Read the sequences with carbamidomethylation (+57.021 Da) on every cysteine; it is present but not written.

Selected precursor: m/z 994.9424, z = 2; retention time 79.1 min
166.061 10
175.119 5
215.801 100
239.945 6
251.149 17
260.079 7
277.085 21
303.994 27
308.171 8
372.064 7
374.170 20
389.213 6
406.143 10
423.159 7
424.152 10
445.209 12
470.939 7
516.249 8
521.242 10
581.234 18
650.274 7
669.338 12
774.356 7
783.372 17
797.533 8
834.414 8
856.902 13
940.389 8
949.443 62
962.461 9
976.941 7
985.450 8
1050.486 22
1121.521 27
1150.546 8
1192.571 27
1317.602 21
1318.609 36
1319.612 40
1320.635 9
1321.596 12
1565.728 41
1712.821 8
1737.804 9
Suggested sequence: unknown

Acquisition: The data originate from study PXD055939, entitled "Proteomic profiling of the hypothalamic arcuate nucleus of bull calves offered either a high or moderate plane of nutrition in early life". Sample organism: Bos taurus. Conditions of this sample: material: hypothalamic arcuate nucleus. enzyme=trypsin. Fragmentation: HCD; instrument: Q Exactive HF.